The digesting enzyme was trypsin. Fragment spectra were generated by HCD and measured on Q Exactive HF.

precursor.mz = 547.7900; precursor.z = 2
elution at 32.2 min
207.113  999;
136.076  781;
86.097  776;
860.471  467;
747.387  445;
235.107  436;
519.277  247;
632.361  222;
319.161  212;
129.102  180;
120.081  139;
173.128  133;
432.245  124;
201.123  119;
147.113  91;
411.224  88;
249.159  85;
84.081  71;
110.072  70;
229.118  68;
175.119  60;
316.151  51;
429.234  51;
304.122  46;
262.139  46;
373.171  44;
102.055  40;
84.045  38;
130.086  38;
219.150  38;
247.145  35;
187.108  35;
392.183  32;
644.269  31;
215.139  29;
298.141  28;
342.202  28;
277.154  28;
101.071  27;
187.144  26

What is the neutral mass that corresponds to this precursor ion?
Computed: 1093.565 Da. Method: (m/z − 1.00728) × 2.

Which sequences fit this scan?
AYLDISIGDK
Assignment confidence: near certain, 99%
Other possibilities: none close

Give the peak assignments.
ion	m/z
imm. K-17	84.081
imm. L/I	86.097
y(1)-18	129.102
y(1)-17	130.086
imm. Y	136.076
y(1)	147.113
internal-IS-28	173.128
internal-IS	201.123
a(2)	207.113
internal-LD	229.118
b(2)	235.107
internal-YL-28	249.159
y(2)	262.139
internal-YL	277.154
internal-DIS-18	298.141
internal-DIS	316.151
y(3)	319.161
internal-LDI	342.202
internal-SIGD	373.171
internal-YLD	392.183
internal-LDIS	429.234
y(4)	432.245
y(5)	519.277
y(6)	632.361
y(7)	747.387
y(8)	860.471

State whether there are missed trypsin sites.
Zero.

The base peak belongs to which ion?
m/z 207.113 = a(2); the first 2 residues (AY), charge 1+, minus CO.

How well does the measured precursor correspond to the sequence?
That is an error of -0.1 ppm, since the calculated m/z is 547.7900.